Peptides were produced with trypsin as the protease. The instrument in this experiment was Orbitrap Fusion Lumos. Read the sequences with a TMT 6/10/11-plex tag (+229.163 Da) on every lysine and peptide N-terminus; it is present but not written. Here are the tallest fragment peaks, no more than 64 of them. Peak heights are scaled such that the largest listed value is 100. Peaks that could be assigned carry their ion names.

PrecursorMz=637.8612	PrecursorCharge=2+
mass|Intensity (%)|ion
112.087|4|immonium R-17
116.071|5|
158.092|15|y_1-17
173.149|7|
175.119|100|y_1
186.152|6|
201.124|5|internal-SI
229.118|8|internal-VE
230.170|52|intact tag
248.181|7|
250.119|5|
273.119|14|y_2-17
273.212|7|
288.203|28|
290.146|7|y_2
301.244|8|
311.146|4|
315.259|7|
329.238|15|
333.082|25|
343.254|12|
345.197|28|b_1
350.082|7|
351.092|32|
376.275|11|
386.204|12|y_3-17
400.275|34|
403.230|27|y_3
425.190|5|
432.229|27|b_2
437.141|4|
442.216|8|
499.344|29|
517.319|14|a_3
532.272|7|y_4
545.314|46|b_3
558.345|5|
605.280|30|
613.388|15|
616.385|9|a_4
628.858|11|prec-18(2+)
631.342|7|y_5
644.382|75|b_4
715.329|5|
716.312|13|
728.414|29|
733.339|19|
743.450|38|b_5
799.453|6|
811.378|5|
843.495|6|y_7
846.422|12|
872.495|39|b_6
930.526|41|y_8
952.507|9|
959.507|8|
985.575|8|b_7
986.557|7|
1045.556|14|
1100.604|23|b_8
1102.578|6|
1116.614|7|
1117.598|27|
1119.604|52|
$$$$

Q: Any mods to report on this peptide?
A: Negative.

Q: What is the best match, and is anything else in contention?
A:
1) DSIVVELDR (confident)

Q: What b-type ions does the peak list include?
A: b1, b2, b3, b4, b5, b6, b7 and b8.

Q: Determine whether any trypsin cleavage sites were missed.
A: Missed sites: 0.

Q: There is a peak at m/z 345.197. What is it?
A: What appears at m/z 345.197 is b_1, namely the first residue (D), charge 1+.

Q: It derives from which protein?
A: Coatomer subunit epsilon (COPE, A0A8C0TIL2), residues 98 to 106.